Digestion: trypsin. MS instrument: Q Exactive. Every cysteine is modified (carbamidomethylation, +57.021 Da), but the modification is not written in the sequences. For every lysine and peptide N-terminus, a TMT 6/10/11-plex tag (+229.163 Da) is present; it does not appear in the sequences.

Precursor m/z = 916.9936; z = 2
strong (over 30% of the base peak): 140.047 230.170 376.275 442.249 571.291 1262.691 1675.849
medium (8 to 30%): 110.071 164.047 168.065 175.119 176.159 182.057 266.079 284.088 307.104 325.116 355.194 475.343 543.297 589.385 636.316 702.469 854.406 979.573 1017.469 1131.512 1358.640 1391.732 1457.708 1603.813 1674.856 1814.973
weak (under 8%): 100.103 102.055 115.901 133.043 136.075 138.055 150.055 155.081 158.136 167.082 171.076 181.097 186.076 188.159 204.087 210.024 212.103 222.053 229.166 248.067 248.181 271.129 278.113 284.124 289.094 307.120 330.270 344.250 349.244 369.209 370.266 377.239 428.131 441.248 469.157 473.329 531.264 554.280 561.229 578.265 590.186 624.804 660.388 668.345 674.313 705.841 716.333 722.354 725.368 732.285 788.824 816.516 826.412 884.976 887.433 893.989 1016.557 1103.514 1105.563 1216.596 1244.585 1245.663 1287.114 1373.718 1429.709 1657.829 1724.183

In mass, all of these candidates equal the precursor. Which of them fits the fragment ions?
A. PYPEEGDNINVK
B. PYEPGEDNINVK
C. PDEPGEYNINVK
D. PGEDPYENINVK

Answer: C
The b and y ions that match come to 10 for A, 10 for B, 17 for C and 11 for D.

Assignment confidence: 99%
Fragment annotation: [(102.055, "imm(E)"), (136.075, "imm(Y)"), (230.170, "tag ion"), (284.124, "int(EPG)"), (376.275, "y1"), (441.248, "int(NINV)"), (442.249, "b2"), (475.343, "y2"), (543.297, "a3"), (561.229, "int(PGEYN)"), (571.291, "b3"), (589.385, "y3"), (668.345, "b4"), (674.313, "int(PGEYNI)"), (702.469, "y4"), (725.368, "b5"), (816.516, "y5"), (826.412, "a6"), (854.406, "b6"), (979.573, "y6"), (1017.469, "b7"), (1103.514, "a8"), (1131.512, "b8"), (1245.663, "y9-NH3"), (1262.691, "y9"), (1358.640, "b10"), (1373.718, "y10-H2O"), (1391.732, "y10"), (1429.709, "a11"), (1457.708, "b11")]